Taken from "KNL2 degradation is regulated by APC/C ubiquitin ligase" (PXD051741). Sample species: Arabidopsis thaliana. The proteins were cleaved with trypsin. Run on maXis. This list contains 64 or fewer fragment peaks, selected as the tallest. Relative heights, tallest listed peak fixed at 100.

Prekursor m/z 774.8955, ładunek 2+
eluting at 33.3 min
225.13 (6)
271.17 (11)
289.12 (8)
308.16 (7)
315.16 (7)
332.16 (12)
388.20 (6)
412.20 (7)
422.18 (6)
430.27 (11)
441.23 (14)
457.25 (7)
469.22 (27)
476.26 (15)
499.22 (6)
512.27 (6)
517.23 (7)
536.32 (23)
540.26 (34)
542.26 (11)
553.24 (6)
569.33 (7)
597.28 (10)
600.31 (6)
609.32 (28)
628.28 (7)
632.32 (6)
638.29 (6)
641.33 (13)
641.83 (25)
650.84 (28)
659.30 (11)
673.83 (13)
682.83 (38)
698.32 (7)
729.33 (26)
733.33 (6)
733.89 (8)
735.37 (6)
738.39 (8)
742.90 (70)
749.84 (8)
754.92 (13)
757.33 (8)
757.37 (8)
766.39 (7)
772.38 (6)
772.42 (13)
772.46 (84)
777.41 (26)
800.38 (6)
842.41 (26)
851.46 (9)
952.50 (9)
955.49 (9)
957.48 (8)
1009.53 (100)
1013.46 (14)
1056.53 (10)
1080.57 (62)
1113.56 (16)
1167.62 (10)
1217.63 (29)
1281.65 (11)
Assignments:
- 271.17: y2-NH3
- 332.16: b3
- 441.23: a4
- 469.22: b4
- 476.26: b5-CH4SO
- 512.27: a5
- 536.32: y4
- 540.26: b5
- 597.28: b6
- 600.31: y11-H2O++
- 609.32: y11++
- 650.84: y12-CH4SO++
- 673.83: y12-H2O++
- 682.83: y12++
- 698.32: b7
- 735.37: b8-CH4SO
- 742.90: precursor-CH4SO++
- 766.39: precursor-NH3++
- 851.46: y7
- 952.50: y8
- 1009.53: y9
- 1013.46: b10
- 1080.57: y10
- 1217.63: y11
Proposed sequence: AIM[+15.9949]HAGTTVDTFLR (prob. 99%)
Modifications: oxidation on M3 | Calculated mass: 1547.7766 Da | Precursor error: -0.1 ppm | Intensity explained: 55% | Cleavages seen: 7 of 13 | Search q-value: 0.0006 | Observed mass: 1547.776 Da | Termini: one end was not made by the enzyme | Stretches of unproven order: A1-I2, T8-D10, T11-R14